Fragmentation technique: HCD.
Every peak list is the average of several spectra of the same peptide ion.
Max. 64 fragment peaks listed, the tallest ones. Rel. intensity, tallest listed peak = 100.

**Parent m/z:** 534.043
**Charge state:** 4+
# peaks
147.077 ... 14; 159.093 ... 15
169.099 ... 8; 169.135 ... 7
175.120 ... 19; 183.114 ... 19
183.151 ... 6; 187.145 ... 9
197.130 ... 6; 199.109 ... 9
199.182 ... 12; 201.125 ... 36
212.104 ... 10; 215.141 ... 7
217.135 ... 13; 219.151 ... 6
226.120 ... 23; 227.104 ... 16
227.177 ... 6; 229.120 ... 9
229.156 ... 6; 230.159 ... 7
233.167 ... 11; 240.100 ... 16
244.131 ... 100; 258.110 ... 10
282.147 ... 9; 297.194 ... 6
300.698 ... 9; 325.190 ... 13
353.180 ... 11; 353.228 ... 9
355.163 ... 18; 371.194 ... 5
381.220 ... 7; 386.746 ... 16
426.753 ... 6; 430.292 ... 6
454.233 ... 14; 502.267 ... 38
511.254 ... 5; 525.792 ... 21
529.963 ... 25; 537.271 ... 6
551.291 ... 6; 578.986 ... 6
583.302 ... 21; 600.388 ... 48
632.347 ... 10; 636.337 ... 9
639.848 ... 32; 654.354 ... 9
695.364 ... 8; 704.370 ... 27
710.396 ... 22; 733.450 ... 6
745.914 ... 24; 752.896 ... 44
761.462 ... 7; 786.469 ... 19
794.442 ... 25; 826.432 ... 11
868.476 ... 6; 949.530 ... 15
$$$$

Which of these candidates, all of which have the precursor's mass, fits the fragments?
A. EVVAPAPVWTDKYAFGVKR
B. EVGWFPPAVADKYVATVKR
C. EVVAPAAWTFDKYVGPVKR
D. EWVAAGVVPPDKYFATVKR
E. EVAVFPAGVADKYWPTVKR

E
b and y ions matched in the spectrum: 5 for A, 2 for B, 4 for C, 1 for D and 12 for E.

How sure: 99%
Fragment matches: y1 = 175.120, y5 = 600.388, y5(2+) = 300.698, y6 = 786.469, y7 = 949.530, y10(2+) = 632.347, y12(2+) = 710.396, y13(2+) = 745.914, y14(2+) = 794.442, y14(3+) = 529.963, y15(3+) = 578.986, b2 = 229.120, b3-18 = 282.147, b4-18 = 381.220, a2 = 201.125, PAG internal = 226.120, PAGV internal = 325.190, PAGVAD internal = 511.254, imm(W) = 159.093